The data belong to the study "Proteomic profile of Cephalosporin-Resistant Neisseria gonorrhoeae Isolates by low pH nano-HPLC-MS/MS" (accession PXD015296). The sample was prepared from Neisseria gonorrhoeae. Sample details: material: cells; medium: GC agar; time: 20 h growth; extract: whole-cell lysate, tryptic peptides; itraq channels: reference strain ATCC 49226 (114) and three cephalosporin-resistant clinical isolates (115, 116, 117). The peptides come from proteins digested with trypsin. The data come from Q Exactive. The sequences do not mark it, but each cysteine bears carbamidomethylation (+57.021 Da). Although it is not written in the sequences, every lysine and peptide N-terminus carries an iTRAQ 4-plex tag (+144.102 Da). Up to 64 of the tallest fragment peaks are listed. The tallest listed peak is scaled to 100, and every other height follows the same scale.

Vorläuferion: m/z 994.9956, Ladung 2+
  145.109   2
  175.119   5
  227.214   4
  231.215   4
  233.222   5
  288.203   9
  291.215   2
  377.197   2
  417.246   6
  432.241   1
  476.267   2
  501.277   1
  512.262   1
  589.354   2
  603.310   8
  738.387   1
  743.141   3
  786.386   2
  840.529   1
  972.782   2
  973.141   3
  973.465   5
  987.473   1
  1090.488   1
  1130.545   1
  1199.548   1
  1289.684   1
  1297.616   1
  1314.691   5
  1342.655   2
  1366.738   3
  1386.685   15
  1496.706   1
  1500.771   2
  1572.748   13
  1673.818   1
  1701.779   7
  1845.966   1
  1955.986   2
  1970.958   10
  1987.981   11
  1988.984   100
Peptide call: MTVLFTGVNAADADEIR, carrying a sodium ion in place of a proton (+21.982 Da) at an undetermined site
Confidence: 40%
Peak labels:
ion	m/z
y1	175.119
y2	288.203
y3	417.246
y5	603.310
b2	377.197
b3	476.267
b4	589.354
b12	1386.685
b14	1572.748
b15	1701.779
y14-NH3	1496.706
precursor	1988.984
cleaved tag	145.109